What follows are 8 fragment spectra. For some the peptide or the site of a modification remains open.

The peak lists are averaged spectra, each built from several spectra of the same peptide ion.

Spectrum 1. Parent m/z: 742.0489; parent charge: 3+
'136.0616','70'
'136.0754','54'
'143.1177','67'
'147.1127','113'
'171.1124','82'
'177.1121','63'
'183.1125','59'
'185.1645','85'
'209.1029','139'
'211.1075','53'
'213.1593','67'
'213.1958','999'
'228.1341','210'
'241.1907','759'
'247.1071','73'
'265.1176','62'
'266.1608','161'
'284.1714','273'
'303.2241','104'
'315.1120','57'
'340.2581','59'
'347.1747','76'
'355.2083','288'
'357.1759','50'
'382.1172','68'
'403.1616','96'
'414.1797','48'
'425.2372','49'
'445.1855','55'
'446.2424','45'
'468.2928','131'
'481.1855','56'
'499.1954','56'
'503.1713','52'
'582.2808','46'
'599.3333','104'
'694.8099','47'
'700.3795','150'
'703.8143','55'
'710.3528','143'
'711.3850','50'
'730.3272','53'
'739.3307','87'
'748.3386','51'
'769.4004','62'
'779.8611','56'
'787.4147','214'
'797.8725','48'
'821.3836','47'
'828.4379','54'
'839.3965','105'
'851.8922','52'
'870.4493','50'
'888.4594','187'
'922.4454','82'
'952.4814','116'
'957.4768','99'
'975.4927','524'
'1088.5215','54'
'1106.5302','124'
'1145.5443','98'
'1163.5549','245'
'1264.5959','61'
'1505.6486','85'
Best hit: M(ox)KKILVACGTGMSTSTMIAHK (firm, 99%)
Chemical formula: C93H166N26O28S4
Bonds covered: 14 of 20
Protein match: Putative phosphotransferase enzyme IIB component SgcB (sgcB, P58035)
Matched peaks: 975.4927 [y9] | 355.2083 [y3] | 284.1714 [y2] | 1163.5549 [y11] | 787.4147 [y7] | 888.4594 [y8] | 266.1608 [y2-H2O] | 700.3795 [y6] | 209.1029 [int. AH] | 468.2928 [y4] | 1106.5302 [y10] | 147.1127 [y1] | 599.3333 [y5] | 957.4768 [y9-H2O] | 1145.5443 [y11-H2O] | 739.3307 [y15-H2O²⁺] | 185.1645 [int. LV-CO] | 171.1124 [int. VA] | 143.1177 [int. VA-CO] | 213.1593 [int. LV] | 769.4004 [y7-H2O] | 1264.5959 [y12] | 703.8143 [y14-H2O²⁺] | 1088.5215 [y10-H2O] | 748.3386 [y15²⁺] | 870.4493 [y8-H2O] | 797.8725 [y16²⁺] | 582.2808 [y11²⁺]

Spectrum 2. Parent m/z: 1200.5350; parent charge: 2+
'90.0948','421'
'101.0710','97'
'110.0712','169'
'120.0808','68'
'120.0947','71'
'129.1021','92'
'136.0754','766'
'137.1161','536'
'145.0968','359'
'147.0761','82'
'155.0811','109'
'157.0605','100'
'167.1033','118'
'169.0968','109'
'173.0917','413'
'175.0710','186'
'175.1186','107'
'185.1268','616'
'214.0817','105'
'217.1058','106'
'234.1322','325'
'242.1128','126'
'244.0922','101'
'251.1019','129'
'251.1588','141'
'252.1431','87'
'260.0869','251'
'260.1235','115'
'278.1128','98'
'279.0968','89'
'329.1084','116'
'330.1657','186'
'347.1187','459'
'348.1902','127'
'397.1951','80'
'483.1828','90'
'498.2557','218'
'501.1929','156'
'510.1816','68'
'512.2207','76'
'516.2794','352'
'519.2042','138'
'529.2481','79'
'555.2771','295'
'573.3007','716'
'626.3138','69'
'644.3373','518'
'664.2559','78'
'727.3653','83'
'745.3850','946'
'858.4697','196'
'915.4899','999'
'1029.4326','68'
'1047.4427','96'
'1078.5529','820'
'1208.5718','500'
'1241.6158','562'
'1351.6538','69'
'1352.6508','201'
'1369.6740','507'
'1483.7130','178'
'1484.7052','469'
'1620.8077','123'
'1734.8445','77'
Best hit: TASSGDYNK(deam)N(deam)Q(deam)YYGITAGPAYR (speculative, 20%); alternatively TASSGDYN(deam)K(deam)N(deam)QYYGITAGPAYR (speculative, 20%); alternatively TASSGDYN(deam)K(deam)NQ(deam)YYGITAGPAYR (speculative, 15%)
Localization is not certain.
Matched peaks for the leading candidate: 136.0754 [immonium Y] | 173.0917 [b2] | 145.0968 [a2] | 501.1929 [b6-H2O] | 519.2042 [b6] | 242.1128 [b3-H2O] | 260.1235 [b3] | 155.0811 [b2-H2O] | 175.1186 [y1] | 664.2559 [b7-H2O]

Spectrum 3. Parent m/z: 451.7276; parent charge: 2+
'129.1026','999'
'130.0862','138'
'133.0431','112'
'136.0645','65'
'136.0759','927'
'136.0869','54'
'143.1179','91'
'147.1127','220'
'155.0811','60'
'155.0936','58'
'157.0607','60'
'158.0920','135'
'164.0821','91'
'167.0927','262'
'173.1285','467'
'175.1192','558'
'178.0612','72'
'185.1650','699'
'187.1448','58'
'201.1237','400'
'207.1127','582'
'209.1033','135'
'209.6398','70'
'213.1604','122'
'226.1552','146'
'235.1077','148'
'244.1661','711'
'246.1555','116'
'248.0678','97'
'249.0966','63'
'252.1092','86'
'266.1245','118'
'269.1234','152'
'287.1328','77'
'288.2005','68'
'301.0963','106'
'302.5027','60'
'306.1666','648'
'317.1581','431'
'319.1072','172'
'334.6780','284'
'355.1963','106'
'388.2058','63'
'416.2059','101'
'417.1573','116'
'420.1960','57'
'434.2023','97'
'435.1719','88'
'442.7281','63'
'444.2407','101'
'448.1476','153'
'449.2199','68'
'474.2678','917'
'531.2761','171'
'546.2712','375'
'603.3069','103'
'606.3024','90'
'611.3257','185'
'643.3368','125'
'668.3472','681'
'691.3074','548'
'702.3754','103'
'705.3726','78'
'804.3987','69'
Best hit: AYGHGIER (firm, 99%)
Chemical formula: C39H59N13O12
Bonds covered: 5 of 7
Protein match: Alanine racemase, catabolic (dadX, P29012)
Matched peaks: 136.0759 [immonium Y] | 474.2678 [y4] | 668.3472 [y6] | 306.1666 [y5²⁺] | 207.1127 [a2] | 175.1192 [y1] | 334.6780 [y6²⁺] | 611.3257 [y5] | 235.1077 [b2] | 158.0920 [y1-NH3] | 416.2059 [y7²⁺] | 252.1092 [int. GHG] | 287.1328 [y2-NH3]

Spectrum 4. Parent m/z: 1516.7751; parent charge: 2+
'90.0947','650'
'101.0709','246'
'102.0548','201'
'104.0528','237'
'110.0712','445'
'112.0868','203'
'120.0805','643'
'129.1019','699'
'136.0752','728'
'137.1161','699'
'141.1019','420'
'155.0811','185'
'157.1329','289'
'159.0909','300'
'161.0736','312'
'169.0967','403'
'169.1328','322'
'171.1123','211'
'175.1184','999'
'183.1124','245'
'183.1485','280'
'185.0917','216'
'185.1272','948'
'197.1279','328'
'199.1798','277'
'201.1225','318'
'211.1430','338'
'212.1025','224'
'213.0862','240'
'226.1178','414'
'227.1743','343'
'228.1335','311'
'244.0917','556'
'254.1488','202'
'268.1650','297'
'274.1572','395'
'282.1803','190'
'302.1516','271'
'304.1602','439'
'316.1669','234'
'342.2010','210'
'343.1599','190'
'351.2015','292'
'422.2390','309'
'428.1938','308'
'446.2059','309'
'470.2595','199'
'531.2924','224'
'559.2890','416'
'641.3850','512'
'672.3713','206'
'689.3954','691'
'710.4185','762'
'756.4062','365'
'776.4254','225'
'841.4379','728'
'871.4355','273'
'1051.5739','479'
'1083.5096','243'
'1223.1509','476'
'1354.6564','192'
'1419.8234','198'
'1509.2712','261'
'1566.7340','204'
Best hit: LIDQVEGALYEVK(+8)PDASIPDDDTELLR(+10) (good, 90%)
Chemical formula: C120[13C]12H212N26[15N]6O48
Bonds covered: 10 of 26
Protein match: Anti-adapter protein IraP (iraP, P0AAN9)
Matched peaks: 185.1272 [y1] | 136.0752 [immonium Y] | 641.3850 [y5] | 756.4062 [y6] | 227.1743 [b2] | 199.1798 [a2] | 871.4355 [y7] | 101.0709 [immonium Q] | 1083.5096 [y9] | 342.2010 [b3] | 1566.7340 [y14] | 102.0548 [immonium E] | 470.2595 [b4] | 1354.6564 [y12]

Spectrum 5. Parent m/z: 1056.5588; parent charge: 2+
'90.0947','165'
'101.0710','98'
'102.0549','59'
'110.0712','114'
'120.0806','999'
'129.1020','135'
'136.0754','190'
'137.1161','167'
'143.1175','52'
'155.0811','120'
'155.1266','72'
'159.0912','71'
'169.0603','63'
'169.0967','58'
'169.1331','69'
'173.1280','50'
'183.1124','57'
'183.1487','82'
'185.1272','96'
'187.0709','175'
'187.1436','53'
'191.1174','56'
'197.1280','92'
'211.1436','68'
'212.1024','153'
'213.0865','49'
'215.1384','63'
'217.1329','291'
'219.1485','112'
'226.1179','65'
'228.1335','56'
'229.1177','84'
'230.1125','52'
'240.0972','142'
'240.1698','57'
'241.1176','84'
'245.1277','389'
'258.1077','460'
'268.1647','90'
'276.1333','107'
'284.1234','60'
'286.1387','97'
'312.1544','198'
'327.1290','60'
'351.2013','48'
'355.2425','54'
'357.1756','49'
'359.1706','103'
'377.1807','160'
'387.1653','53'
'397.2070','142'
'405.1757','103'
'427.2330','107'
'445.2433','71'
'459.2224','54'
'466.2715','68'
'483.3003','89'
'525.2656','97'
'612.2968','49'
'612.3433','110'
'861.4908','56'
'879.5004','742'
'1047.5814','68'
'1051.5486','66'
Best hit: EGAFVPFVTLGDPGIEQSLK(+8) (good, 90%)
Chemical formula: C91[13C]6H150N20[15N]2O30
Bonds covered: 9 of 19
Protein match: Tryptophan synthase alpha chain (trpA, P0A877)
Matched peaks: 120.0806 [immonium F] | 879.5004 [y8] | 258.1077 [b3] | 245.1277 [int. PF] | 217.1329 [int. PF-CO] | 187.0709 [b2] | 137.1161 [y1-H2O] | 377.1807 [a4] | 240.0972 [b3-H2O] | 397.2070 [int. PGIE] | 155.0811 [int. PG] | 612.3433 [y5] | 276.1333 [int. GAF] | 405.1757 [b4] | 101.0710 [immonium Q] | 525.2656 [int. PGIEQ] | 286.1387 [int. LGD] | 197.1280 [int. VP] | 268.1647 [int. PGI] | 483.3003 [y4] | 155.1266 [y1] | 445.2433 [int. PFVT] | 169.1331 [int. VP-CO] | 466.2715 [y4-NH3] | 1051.5486 [y10] | 169.0603 [b2-H2O] | 215.1384 [int. TL] | 327.1290 [int. GDPG] | 102.0549 [a1] | 861.4908 [y8-H2O] | 355.2425 [y3] | 387.1653 [b4-H2O] | 187.1436 [int. TL-CO] | 230.1125 [a3] | 612.2968 [int. PGIEQS] | 213.0865 [int. DP]

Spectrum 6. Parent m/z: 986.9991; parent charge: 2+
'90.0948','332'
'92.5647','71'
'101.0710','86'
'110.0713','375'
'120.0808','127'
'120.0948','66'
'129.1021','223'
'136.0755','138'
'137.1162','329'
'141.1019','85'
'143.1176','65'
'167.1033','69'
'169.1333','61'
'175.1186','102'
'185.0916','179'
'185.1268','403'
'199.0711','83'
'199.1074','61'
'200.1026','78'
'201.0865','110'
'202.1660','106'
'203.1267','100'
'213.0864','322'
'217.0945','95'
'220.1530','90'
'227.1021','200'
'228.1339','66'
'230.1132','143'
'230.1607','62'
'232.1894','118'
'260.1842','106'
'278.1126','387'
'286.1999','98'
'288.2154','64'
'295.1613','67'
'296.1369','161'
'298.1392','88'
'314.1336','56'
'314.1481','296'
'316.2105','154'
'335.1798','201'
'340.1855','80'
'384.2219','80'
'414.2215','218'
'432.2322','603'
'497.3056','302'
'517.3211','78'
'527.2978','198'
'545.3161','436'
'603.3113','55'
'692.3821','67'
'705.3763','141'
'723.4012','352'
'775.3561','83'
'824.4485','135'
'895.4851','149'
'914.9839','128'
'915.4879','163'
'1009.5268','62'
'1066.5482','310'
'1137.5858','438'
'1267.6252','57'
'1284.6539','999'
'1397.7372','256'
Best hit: PDM(cam)KLFAGNATPELAQR(cam) (tentative, 40%); alternatively PDMK(cam)LFAGNATPELAQR(cam) (speculative, 15%); alternatively TGASSVRFYPRYEGNLR (speculative, 15%)
Matched peaks for the leading candidate: 213.0864 [b2] | 414.2215 [y3-NH3] | 527.2978 [y4-NH3] | 185.0916 [a2] | 120.0808 [immonium F] | 101.0710 [immonium Q]

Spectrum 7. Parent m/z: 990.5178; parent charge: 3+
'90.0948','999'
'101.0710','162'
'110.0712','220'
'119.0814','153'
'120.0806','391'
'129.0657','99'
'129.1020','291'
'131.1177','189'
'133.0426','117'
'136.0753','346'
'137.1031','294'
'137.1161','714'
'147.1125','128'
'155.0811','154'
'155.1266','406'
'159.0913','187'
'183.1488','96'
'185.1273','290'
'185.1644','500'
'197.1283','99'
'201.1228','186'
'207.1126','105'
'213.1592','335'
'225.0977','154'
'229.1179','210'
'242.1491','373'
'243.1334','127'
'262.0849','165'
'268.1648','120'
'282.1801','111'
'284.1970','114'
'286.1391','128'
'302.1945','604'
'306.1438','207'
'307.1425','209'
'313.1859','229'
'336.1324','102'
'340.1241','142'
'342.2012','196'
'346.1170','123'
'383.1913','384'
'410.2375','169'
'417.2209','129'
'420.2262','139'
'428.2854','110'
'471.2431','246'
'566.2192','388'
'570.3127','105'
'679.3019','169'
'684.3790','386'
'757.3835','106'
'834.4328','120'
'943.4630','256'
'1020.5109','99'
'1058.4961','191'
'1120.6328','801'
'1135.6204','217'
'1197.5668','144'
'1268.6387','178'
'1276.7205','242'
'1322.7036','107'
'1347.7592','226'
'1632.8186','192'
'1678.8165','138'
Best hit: LQAYALPKSHDIPQNK(+8)VDWAFEPQR(+10) (good, 85%)
Chemical formula: C123[13C]12H203N31[15N]6O38
Bonds covered: 8 of 24
Matched peaks: 120.0806 [immonium F] | 242.1491 [b2] | 136.0753 [immonium Y] | 185.1273 [y1] | 943.4630 [y7] | 313.1859 [b3] | 110.0712 [immonium H] | 1632.8186 [y13] | 1058.4961 [y8] | 159.0913 [immonium W] | 410.2375 [y3] | 101.0710 [immonium Q] | 757.3835 [y6]

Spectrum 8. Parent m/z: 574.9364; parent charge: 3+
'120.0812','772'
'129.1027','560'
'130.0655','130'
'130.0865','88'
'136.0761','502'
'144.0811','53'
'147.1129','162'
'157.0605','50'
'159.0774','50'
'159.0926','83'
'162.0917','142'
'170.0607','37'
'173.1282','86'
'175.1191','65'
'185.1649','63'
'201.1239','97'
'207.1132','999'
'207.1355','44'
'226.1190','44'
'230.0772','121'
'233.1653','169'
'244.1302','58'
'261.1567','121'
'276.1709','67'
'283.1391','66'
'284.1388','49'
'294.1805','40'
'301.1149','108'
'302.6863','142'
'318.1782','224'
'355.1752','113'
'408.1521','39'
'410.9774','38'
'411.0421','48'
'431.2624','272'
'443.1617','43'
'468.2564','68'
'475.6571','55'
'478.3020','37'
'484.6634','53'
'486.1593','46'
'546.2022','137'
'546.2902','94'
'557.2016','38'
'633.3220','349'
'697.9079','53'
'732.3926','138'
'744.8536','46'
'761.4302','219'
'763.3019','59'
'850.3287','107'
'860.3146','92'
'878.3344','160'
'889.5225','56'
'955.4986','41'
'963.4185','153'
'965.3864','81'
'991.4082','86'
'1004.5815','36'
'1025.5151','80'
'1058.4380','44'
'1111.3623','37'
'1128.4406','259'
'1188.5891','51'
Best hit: SFNDAYASLVSDIGNK, carrying a sodium ion in place of a proton (+21.982 Da) at an undetermined site (firm, 99%)
Protein match: Flagellar hook-associated protein 1 (flgK, P33235)
Matched peaks: 207.1132 [a2] | 120.0812 [immonium F] | 129.1027 [y1-H2O] | 136.0761 [immonium Y] | 633.3220 [y6] | 431.2624 [y4] | 318.1782 [y3] | 147.1129 [y1] | 878.3344 [b8] | 963.4185 [a9] | 732.3926 [y7] | 261.1567 [y2] | 850.3287 [a8] | 201.1239 [int. SL] | 546.2902 [y5] | 860.3146 [b8-H2O] | 130.0865 [y1-NH3] | 173.1282 [int. SL-CO] | 991.4082 [b9] | 244.1302 [y2-NH3] | 159.0774 [int. AS] | 744.8536 [y14²⁺] | 486.1593 [b4] | 443.1617 [int. D(na)AYA] | 557.2016 [b5]

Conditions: The specimen is from Escherichia coli. Fragmented by HCD.